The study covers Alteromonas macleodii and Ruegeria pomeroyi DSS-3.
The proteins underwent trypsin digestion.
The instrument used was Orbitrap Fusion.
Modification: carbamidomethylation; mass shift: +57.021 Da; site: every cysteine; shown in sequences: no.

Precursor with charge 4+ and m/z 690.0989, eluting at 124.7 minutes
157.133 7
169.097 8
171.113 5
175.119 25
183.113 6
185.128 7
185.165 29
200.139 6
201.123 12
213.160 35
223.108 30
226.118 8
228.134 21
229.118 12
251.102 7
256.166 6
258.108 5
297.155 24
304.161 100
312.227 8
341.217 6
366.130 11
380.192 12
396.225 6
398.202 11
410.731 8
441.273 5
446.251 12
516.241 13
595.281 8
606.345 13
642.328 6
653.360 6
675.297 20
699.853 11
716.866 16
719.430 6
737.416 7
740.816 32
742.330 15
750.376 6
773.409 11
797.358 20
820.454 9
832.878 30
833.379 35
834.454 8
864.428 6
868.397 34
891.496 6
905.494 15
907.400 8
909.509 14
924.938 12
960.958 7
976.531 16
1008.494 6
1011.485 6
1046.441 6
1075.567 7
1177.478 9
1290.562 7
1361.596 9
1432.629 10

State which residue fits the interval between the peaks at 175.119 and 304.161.
The gap equals 129.042 and corresponds to glutamate (E), which has a residue mass of 129.043.

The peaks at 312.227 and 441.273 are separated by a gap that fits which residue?
Between the peaks lies a gap of 129.046, matching glutamate (E), for which the residue mass is 129.043.

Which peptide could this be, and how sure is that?
* VLVEPAGATALAALMCGAYRPEPDER: 99%

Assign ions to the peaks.
157.13,internal AL-28
169.10,internal PA
175.12,y1
185.13,internal AL
185.17,a2
201.12,internal VE-28
213.16,b2
226.12,internal PAG
229.12,internal VE
256.17,internal ALA
297.16,internal PAGA
304.16,y2
312.23,b3
398.20,internal PAGAT
441.27,b4
516.24,y4
595.28,y10^2
675.30,y11^2
737.42,b8
740.82,y12^2
742.33,y6
797.36,y13^2
820.45,b9-18
832.88,y14^2
833.38,y14^2 iso1
868.40,y15^2
891.50,b10-18
909.51,b10
924.94,y16^2
Likely co-fragmented peptide: SYDAGVTPAQVAADISTSLAK, 3+, precursor 689.02. Ions: b2 251.10, b3 366.13, y6 606.35, y7 719.43, y8 834.45, y9 905.49, y10 976.53